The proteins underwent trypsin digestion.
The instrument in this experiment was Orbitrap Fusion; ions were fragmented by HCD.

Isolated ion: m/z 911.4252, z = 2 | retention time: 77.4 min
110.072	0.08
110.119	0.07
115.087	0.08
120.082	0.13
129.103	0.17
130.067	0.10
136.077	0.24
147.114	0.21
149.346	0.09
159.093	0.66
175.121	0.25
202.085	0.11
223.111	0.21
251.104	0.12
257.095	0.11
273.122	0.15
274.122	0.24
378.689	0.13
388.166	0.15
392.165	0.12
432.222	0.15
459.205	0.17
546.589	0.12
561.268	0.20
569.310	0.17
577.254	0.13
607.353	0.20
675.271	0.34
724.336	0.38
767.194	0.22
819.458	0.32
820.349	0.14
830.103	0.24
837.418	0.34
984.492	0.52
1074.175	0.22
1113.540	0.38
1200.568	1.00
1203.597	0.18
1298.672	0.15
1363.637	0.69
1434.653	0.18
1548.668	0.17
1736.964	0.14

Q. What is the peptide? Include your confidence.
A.
1) WSNAYSEFLYEQER (90%)

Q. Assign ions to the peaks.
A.
mz,ion
175.12,y1
432.22,y3
561.27,y4
724.34,y5
837.42,y6
984.49,y7
1113.54,y8
1200.57,y9
1363.64,y10
1434.65,y11
274.12,b2
388.17,b3
459.21,b4
820.35,b7-18
202.09,internal-SN
223.11,internal-YS-28
251.10,internal-YS
273.12,internal-SNA
120.08,immonium F
136.08,immonium Y
159.09,immonium W

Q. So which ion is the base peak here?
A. m/z: 1200.568 | Ion: y9 | Description: the last 9 residues (SEFLYEQER), charge 1+